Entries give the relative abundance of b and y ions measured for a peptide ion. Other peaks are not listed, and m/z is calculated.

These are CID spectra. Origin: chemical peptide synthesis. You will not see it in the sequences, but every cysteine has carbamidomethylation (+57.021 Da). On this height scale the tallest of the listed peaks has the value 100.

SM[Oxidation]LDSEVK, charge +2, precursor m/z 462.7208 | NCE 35
147.113 4 y1
235.075 29 b2
246.181 17 y2
348.159 9 b3
375.224 1 y3
419.205 8 y7++
550.218 1 b5
577.283 28 y5
679.260 8 b6
690.367 100 y6
778.329 6 b7
837.402 1 y7

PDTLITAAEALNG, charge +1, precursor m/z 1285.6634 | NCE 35
374.203 1 y4
427.219 3 b4
503.246 1 y5
540.303 9 b5
574.283 1 y6
641.350 6 b6
645.320 1 y7
712.388 15 b7
746.368 6 y8
783.425 28 b8
859.452 2 y9
912.467 37 b9
972.536 1 y10
983.504 100 b10
1073.584 1 y11
1096.589 93 b11
1188.611 1 y12
1210.631 60 b12

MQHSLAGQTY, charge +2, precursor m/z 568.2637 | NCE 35
182.081 17 y1
260.106 4 b2
283.129 62 y2
299.144 1 b5++
363.174 1 b7++
397.165 9 b3
411.187 4 y3
427.203 6 b8++
438.714 1 y8++
477.727 100 b9++
484.197 5 b4
539.246 19 y5
597.281 20 b5
652.330 4 y6
668.318 51 b6
725.340 10 b7
739.362 7 y7
853.398 88 b8
876.421 5 y8
954.446 17 b9
1004.480 1 y9

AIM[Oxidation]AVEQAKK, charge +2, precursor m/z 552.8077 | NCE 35
185.128 6 b2
275.208 5 y2
302.177 1 y5++
332.164 15 b3
346.245 5 y3
387.229 2 y7++
403.201 11 b4
460.747 100 y8++
474.303 18 y4
479.755 3 b9++
502.269 10 b5
517.289 13 y9++
603.346 29 y5
631.312 5 b6
702.414 21 y6
759.371 4 b7
773.452 48 y7
830.408 15 b8
920.487 30 y8
958.503 5 b9
1033.571 1 y9

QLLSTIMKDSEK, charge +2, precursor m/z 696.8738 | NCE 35
242.150 14 b2
276.155 4 y2
355.234 30 b3
363.187 68 y3
369.179 4 y6++
442.266 7 b4
458.270 3 b8++
476.244 11 y8++
478.214 50 y4
519.760 24 y9++
543.314 5 b5
559.300 3 b10++
576.302 48 y10++
606.309 37 y5
623.821 26 b11++
632.844 48 y11++
656.398 37 b6
737.350 74 y6
787.438 7 b7
850.434 51 y7
915.533 7 b8
951.482 44 y8
1030.560 41 b9
1038.514 100 y9
1117.592 16 b10
1151.598 92 y10
1246.635 28 b11
1264.682 12 y11

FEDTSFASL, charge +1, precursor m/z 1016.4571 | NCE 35
277.118 1 b2
290.171 1 y3
392.145 12 b3
437.239 3 y4
493.193 12 b4
524.271 5 y5
580.225 15 b5
625.319 5 y6
727.293 47 b6
740.346 6 y7
798.330 100 b7
869.389 1 y8
885.362 78 b8

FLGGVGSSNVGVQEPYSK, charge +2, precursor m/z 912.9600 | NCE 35
318.181 1 b3
375.203 4 b4
397.208 5 y3
474.271 17 b5
494.261 88 y4
531.293 4 b6
560.785 1 y10++
604.301 2 y11++
618.325 37 b7
623.304 20 y5
647.817 1 y12++
676.328 5 y13++
725.862 4 y14++
751.362 64 y6
754.373 15 y15++
782.884 51 y16++
839.426 12 y17++
850.430 18 y7
907.452 22 y8
918.468 5 b10
975.489 6 b11
1006.520 23 y9
1074.558 24 b12
1120.563 24 y10
1202.616 15 b13
1207.595 26 y11
1294.627 31 y12
1331.659 53 b14
1351.649 100 y13
1428.712 26 b15
1450.717 11 y14
1507.739 2 y15
1564.760 6 y16
1591.775 5 b16
1677.844 1 y17
1678.807 6 b17

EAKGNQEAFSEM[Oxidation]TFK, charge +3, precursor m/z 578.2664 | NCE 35
201.087 2 b2
250.627 1 b5++
294.181 12 y2
314.656 2 b6++
329.182 3 b3
336.157 2 y5++
379.673 31 y6++
386.203 1 b4
395.229 9 y3
414.696 38 b8++
453.207 39 y7++
488.230 45 b9++
488.726 45 y8++
500.246 4 b5
531.746 13 b10++
542.264 14 y4
553.247 9 y9++
596.267 3 b11++
617.276 1 y10++
628.305 7 b6
669.785 8 b12++
671.307 35 y5
674.298 1 y11++
702.809 6 y12++
720.309 17 b13++
757.348 10 b7
758.339 100 y6
766.856 4 y13++
793.843 22 b14++
828.385 19 b8
905.407 100 y7
975.453 4 b9
976.444 29 y8
1062.485 1 b10
1105.487 2 y9
1404.610 1 y12
1439.611 1 b13

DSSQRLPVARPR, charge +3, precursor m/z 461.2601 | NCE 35
136.589 1 y2++
175.119 55 y1
203.066 22 b2
214.640 2 y3++
250.159 10 y4++
272.172 58 y2
287.633 10 b5++
299.693 3 y5++
344.175 16 b6++
348.219 100 y6++
392.701 23 b7++
404.761 64 y7++
418.157 4 b4
428.273 26 y3
442.235 37 b8++
477.754 1 b9++
499.310 46 y4
546.841 41 y9++
555.804 70 b10++
574.258 57 b5
590.357 77 y10++
598.378 20 y5
604.331 31 b11++
633.873 10 y11++
687.342 47 b6
695.431 32 y6
784.395 1 b7
808.515 2 y7
883.463 4 b8
954.500 2 b9
964.616 1 y8

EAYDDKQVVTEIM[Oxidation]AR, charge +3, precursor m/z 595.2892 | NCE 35
175.119 3 y1
197.099 2 y3++
201.087 4 b2
246.156 7 y2
253.641 5 y4++
318.163 4 y5++
361.653 2 b6++
364.150 4 b3
368.687 34 y6++
393.191 22 y3
418.221 13 y7++
425.682 3 b7++
475.217 12 b8++
479.177 5 b4
506.276 58 y4
524.751 19 b9++
531.784 12 y9++
575.275 34 b10++
595.832 1 y10++
635.318 30 y5
639.796 11 b11++
653.345 6 y11++
696.338 10 b12++
710.859 10 y12++
722.299 6 b6
736.366 100 y6
769.856 5 b13++
792.390 26 y13++
805.374 9 b14++
827.909 5 y14++
835.434 16 y7
850.358 6 b7
934.503 2 y8
949.426 11 b8
1048.495 6 b9
1062.561 3 y9
1149.542 1 b10
1278.585 1 b11
1391.669 1 b12